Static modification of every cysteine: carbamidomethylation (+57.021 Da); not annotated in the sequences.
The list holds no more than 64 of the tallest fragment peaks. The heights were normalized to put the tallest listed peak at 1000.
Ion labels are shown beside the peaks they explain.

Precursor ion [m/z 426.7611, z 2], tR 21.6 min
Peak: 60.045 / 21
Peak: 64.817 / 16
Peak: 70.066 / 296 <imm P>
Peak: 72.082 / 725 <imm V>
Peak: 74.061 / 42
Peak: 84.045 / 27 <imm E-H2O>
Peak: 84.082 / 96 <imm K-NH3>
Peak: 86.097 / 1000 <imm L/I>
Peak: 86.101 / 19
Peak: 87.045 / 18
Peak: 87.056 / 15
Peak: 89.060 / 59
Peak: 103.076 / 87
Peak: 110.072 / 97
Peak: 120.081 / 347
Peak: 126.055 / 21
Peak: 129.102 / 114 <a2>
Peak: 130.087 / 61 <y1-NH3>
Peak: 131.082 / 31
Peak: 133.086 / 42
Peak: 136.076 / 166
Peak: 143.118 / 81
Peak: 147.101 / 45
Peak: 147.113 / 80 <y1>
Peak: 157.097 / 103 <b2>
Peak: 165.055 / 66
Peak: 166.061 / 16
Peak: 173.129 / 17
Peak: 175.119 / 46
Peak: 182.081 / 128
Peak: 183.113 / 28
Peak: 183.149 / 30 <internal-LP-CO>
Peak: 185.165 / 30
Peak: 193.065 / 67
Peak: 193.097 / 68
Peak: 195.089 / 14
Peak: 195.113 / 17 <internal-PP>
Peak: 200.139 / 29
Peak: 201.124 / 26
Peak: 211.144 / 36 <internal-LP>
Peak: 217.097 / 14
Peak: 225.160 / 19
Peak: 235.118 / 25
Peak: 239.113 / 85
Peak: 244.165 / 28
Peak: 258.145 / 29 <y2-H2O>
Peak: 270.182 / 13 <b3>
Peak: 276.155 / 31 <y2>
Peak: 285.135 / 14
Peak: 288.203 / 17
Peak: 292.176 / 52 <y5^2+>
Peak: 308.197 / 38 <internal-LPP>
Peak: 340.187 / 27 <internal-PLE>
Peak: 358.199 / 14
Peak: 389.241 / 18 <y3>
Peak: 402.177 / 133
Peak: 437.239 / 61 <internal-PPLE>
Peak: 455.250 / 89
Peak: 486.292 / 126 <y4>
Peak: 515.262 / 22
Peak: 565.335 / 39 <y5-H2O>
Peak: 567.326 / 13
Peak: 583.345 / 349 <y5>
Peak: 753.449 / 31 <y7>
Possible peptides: {"VGLPPLEK": "90%"}
Theoretical neutral mass: 851.5117 Da; Precursor error: -4.7 ppm; Matched intensity: 62%; Bonds covered: 7 of 7; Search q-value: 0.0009; Taxon: Homo sapiens; Residues whose order the peaks leave open: none

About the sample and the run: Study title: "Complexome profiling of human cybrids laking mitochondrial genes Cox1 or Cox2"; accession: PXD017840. Sample from Homo sapiens. Enzyme: trypsin. Fragmentation by HCD; spectra measured on Q Exactive.